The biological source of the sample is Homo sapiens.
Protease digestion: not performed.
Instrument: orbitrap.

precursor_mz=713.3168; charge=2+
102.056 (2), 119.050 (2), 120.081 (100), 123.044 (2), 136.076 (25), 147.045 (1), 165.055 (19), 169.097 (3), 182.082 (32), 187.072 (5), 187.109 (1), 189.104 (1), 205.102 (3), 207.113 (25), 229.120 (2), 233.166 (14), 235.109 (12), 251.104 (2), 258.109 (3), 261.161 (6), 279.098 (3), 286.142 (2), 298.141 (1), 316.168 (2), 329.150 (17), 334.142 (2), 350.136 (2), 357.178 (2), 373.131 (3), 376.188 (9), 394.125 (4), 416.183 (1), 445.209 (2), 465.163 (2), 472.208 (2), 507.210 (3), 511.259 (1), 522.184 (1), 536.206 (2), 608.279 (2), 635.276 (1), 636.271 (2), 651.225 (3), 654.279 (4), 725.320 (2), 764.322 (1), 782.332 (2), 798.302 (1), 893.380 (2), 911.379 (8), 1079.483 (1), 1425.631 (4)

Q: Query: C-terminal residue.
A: The residue is tyrosine (Y).

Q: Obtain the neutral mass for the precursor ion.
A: 1424.619 Da [(m/z − 1.00728) × 2].

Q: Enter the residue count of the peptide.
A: Residue count: 12.

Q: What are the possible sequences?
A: FLDYDAGEVSFY [99%]

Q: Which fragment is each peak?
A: 102.056 = imm E, 120.081 = imm F, 136.076 = imm Y, 169.097 = int(VS-H2O), 182.082 = y1, 187.072 = int(DA), 187.109 = int(VS), 207.113 = int(SF-CO), 229.120 = int(LD), 233.166 = a2, 235.109 = int(SF), 251.104 = int(DY-CO), 258.109 = int(AGE), 261.161 = b2, 279.098 = int(DY), 286.142 = int(GEV), 329.150 = y2, 350.136 = int(YDA), 357.178 = int(AGEV), 376.188 = b3, 394.125 = int(DYD), 416.183 = y3, 465.163 = int(DYDA), 507.210 = int(LDYD), 636.271 = b5-H2O, 654.279 = b5, 725.320 = b6, 764.322 = b7-H2O, 782.332 = b7, 911.379 = b8, 1425.631 = precursor

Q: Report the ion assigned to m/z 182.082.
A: m/z 182.082 is identified as y1, representing the last residue (Y), charge 1+.